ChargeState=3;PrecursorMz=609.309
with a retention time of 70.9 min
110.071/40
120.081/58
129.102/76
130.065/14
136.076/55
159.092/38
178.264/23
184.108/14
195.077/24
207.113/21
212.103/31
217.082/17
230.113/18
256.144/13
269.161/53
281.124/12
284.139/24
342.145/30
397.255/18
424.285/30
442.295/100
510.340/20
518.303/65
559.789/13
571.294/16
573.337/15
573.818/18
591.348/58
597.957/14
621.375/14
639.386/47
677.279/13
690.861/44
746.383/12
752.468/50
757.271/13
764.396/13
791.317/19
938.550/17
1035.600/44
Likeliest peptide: NPSFSEEPWLEIKHL - 0.99
Modified residues: none
Calculated monoisotopic mass: 1824.9046 Da
Matched intensity: 60%
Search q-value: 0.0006
Protein match: Nesprin-2 (SYNE2, Q8WXH0)
Location: 2215-2229
Organism: Homo sapiens
Measured neutral mass: 1824.905 Da
Stretches of unproven order: S5-E7, H14-L15
Marked peaks: 110.07 is Imm-H, 120.08 is Imm-F, 159.09 is Imm-W, 184.11 is a2, 195.08 is b2-NH3, 212.10 is b2, 217.08 is internal-SE, 256.14 is internal-PW-CO, 269.16 is y2, 281.12 is b3-H2O, 284.14 is internal-PW, 397.26 is y3, 510.34 is y4, 518.30 is y8(2+), 571.29 is y14(3+), 573.82 is y9-H2O(2+), 621.38 is y5-H2O, 639.39 is y5, 677.28 is internal-PSFSEE, 690.86 is y11(2+), 752.47 is y6, 764.40 is y12(2+), 791.32 is b7, 938.55 is y7, 1035.60 is y8

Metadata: Sample: Homo sapiens. Recorded for this sample: material: brain tumor tissue; clinical group: medulloblastoma; extract: HLA class II immunoprecipitation (Tü39 and L243). The experiment did not involve protease digestion of the sample. Instrument = Orbitrap Fusion Lumos; fragmentation = HCD.